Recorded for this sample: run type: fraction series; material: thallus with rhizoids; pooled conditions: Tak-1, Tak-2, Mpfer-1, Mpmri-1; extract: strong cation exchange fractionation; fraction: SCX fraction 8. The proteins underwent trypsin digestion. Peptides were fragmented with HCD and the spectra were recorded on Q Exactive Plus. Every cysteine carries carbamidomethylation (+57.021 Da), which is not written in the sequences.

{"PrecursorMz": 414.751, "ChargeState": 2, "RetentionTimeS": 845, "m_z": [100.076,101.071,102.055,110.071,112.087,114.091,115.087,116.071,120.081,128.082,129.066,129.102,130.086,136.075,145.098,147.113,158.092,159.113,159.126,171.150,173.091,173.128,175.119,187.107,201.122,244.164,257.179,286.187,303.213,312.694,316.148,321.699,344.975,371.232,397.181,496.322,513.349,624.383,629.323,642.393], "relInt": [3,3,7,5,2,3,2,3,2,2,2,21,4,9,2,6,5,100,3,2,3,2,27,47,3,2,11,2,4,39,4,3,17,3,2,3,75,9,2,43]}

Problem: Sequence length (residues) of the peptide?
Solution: 7 residues long.

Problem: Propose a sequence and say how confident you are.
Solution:
1. SVEPLKR [95%]

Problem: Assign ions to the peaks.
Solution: imm E 102.055, imm R-NH3 112.087, y1-NH3+ 158.092, a2+ 159.113, y1+ 175.119, b2+ 187.107, y4++ 257.179, y2-NH3+ 286.187, y2+ 303.213, y5-H2O++ 312.694, b3+ 316.148, y5++ 321.699, y6++ 371.232, y4-NH3+ 496.322, y4+ 513.349, y5-H2O+ 624.383, y5+ 642.393

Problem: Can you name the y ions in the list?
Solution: y1, y2, y4, y5 and y6.